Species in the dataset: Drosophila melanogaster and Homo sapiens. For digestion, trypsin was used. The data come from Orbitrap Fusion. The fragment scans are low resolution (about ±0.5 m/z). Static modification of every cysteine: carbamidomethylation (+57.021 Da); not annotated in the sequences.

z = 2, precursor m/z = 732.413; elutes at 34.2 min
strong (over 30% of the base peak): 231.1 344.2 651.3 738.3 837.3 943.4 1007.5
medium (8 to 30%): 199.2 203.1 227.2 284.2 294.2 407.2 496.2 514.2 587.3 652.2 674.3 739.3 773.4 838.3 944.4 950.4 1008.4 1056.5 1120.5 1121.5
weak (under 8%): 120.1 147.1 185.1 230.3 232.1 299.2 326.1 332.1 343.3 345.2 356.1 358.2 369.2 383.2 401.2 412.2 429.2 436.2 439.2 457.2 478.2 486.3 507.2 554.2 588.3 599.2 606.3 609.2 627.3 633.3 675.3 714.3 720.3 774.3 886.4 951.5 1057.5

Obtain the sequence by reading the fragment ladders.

For the precursor at m/z 732.413 in charge state 2+, the neutral mass is 1462.811 Da.

We read the y series from the C-terminus, starting from water plus a proton (19.018):
y1 147.1: +128.1 = K/Q
y2 294.2: +147.1 = maybe F, or M(+15.99)
y3 407.2: +113.0 = L/I
y4 554.2: +147.0 = F
y5 651.3: +97.1 = P
y6 738.3: +87.0 = S
y7 837.3: +99.0 = V
y8 950.4: +113.1 = L/I
y9 1007.5: +57.1 = G
y10 1120.5: +113.0 = L/I
From the last y ion to the intact peptide (MH+): 343.3 = an open gap

Stepping through the b ions from the N-terminus, beginning from a proton (1.007):
b2 231.1: +230.1 = a gap (could be D + D, or E + T, or M + V, in either order)
b3 344.2: +113.1 = L/I
b4 457.2: +113.0 = L/I
b5 514.2: +57.0 = G
b6 627.3: +113.1 = L/I
b ion 1057.5: +430.2 = an open gap
End of the b ladder to MH+ - H2O: 388.3 = an open gap

Partial sequence: <230.1>LLGLVSPFL<147.1>(K/Q). Leu and Ile weigh the same, so both are written L.

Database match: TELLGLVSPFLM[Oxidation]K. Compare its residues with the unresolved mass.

230.1 Da is TE, whose residues add up to 230.090.
147.1 Da is M[Oxidation], whose residues add up to 147.035.
The peptide's calculated mass is 1462.811 Da.

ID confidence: confident, 99%
Peak annotations:
- 120.1: immonium F
- 147.1: y1
- 203.1: a2
- 231.1: b2
- 294.2: y2
- 326.1: b3-18
- 344.2: b3
- 407.2: y3
- 429.2: a4
- 439.2: b4-18
- 457.2: b4
- 486.3: a5
- 496.2: b5-18
- 514.2: b5
- 554.2: y4
- 609.2: b6-18
- 627.3: b6
- 633.3: y5-18
- 651.3: y5
- 652.2: y5 isotope
- 720.3: y6-18
- 738.3: y6
- 739.3: y6 isotope
- 837.3: y7
- 838.3: y7 isotope
- 950.4: y8
- 951.5: y8 isotope
- 1007.5: y9
- 1008.4: y9 isotope
- 1057.5: b10
- 1120.5: y10
- 1121.5: y10 isotope